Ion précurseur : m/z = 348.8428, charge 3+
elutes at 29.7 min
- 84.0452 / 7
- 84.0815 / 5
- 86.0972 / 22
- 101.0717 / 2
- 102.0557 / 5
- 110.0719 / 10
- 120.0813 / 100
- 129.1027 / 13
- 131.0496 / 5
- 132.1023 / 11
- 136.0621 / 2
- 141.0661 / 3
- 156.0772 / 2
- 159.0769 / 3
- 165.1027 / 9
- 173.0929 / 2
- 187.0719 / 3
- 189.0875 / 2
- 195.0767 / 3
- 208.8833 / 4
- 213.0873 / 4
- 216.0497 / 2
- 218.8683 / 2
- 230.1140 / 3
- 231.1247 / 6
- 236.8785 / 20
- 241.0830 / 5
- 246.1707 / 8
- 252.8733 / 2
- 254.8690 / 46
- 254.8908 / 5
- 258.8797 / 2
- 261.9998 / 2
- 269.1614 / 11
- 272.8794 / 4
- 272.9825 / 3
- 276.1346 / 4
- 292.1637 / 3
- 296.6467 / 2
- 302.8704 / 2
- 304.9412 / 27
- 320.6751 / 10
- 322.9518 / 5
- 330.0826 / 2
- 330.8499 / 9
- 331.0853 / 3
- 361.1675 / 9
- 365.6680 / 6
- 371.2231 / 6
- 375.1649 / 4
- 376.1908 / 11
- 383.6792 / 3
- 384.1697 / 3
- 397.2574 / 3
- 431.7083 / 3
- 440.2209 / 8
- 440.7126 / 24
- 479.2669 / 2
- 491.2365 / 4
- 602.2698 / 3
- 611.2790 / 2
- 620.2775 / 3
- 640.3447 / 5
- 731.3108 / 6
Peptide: FQEGGEKHL [99%]
Protein: THO complex subunit 2 (THOC2, Q8NI27)
Organism: Homo sapiens
Residues whose order the peaks leave open: F1-Q2, G5-E6
Peak labels: 84.0452 imm E-H2O, 84.0815 imm K-NH3, 86.0972 imm L/I, 101.0717 imm Q, 102.0557 imm E, 110.0719 imm H, 120.0813 imm F, 132.1023 y1, 159.0769 int(EG-CO), 187.0719 int(EG), 269.1614 y2, 276.1346 b2, 292.1637 y5^2+, 320.6751 y6^2+, 376.1908 y7-H2O^2+, 397.2574 y3, 440.2209 y8-H2O^2+, 440.7126 y8-NH3^2+, 640.3447 y6

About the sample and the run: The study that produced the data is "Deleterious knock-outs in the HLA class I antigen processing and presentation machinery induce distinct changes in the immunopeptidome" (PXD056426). Material from Homo sapiens was analysed. Sample preparation did not include digestion with a protease. The spectra come from Q Exactive HF, and fragmentation was by HCD.